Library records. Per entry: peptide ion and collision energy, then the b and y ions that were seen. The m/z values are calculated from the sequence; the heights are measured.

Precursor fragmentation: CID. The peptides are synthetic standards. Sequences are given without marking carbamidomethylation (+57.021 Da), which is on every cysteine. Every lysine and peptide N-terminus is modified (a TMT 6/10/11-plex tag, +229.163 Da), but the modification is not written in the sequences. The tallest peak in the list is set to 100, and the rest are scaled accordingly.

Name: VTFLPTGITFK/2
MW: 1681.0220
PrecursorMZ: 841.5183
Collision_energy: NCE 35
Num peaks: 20
329.239 10 b1
376.276 8 y1
430.286 11 b2
523.344 8 y2
577.355 40 b3
624.392 16 y3
690.439 68 b4
737.476 3 y4
787.492 1 b5
794.497 7 y5
888.539 3 b6
895.545 4 y6
945.561 3 b7
992.598 100 y7
1058.645 7 b8
1105.682 16 y8
1159.692 3 b9
1252.750 9 y9
1306.761 2 b10
1353.798 19 y10

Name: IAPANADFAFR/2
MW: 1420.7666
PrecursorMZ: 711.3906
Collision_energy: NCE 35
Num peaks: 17
343.254 28 b1
393.224 2 y3
414.291 46 b2
511.344 2 b3
540.293 100 y4
582.381 3 b4
655.320 3 y5
696.424 3 b5
767.461 4 b6
840.400 2 y7
882.488 91 b7
911.437 3 y8
1008.490 72 y9
1029.557 6 b8
1079.527 55 y10
1100.594 9 b9
1247.662 10 b10

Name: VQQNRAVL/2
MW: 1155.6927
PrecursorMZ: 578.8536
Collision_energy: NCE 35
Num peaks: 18
229.658 3 y4++
231.170 6 y2
302.207 3 y3
329.239 34 b1
414.738 19 y7++
428.254 100 b5++
457.297 35 b2
458.309 12 y4
463.772 78 b6++
513.306 90 b7++
572.352 10 y5
585.356 20 b3
699.399 16 b4
700.410 20 y6
828.469 54 y7
855.500 1 b5
926.537 3 b6
1025.605 1 b7

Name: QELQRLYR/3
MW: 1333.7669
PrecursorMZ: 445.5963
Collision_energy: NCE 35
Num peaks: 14
175.119 11 y1
226.137 1 y3++
304.187 3 y4++
338.182 10 y2
358.229 13 b1
368.217 2 y5++
424.759 100 y6++
451.266 16 y3
487.271 61 b2
489.280 7 y7++
499.303 13 b6++
580.835 30 b7++
600.355 15 b3
728.414 5 b4